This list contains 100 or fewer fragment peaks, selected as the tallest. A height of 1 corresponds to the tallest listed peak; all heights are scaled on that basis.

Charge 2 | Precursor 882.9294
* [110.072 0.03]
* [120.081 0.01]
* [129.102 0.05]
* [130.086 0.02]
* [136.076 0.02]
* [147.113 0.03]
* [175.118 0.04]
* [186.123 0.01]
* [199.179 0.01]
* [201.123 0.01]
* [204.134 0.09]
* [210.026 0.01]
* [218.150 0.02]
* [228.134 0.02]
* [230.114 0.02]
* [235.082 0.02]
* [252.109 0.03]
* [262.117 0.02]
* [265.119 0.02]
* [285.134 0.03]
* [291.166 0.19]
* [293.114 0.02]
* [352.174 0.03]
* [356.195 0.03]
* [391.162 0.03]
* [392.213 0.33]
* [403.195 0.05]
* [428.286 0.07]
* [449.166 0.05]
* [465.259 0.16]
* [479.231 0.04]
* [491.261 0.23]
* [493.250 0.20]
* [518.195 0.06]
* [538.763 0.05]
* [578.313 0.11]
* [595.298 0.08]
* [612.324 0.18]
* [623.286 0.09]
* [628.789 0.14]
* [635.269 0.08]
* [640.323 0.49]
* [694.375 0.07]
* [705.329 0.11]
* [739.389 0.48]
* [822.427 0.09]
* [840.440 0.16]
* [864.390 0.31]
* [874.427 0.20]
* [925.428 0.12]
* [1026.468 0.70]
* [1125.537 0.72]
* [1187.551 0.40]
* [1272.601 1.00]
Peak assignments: 110.072 immonium H, 120.081 immonium F, 129.102 y1-H2O, 130.086 y1-NH3, 147.113 y1, 186.123 y2-H2O, 201.123 int(VT), 204.134 y2, 252.109 int(NH), 285.134 int(HF), 291.166 y3, 356.195 b4, 392.213 y4, 449.166 int(TW[+31.9898]E), 465.259 a5, 493.250 b5, 578.313 y6, 612.324 a6, 623.286 b6-NH3, 628.789 b11-H2O²⁺, 640.323 b6, 705.329 y12²⁺, 739.389 b7, 822.427 b8-H2O, 840.440 b8, 874.427 p-NH3²⁺, 925.428 y8, 1026.468 y9, 1125.537 y10, 1187.551 b10, 1272.601 y11
Putative peptide: LGANHFVTW[+31.9898]ESVTSGK - 90%
Elemental formula: C78H117N21O26; Theoretical neutral mass: 1763.8479 Da; Share of listed intensity explained: 83%; Bond coverage: 10 of 15

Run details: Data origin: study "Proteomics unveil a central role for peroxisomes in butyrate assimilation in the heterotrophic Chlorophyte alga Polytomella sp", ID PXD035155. The sample comes from Polytomella sp. SAG 198.80. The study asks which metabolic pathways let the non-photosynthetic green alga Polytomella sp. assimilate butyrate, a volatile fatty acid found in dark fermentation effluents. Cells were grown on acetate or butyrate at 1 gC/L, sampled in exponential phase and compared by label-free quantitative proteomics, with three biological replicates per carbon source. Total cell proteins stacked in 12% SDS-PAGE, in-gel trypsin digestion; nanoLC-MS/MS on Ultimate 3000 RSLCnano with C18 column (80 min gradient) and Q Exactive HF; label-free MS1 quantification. Sample details: strain: SAG 198.80; material: cells; medium: HBP medium with butyrate (1 gC/L); time: exponential growth phase. Proteins were proteolysed with trypsin. Spectra were acquired on Q Exactive HF.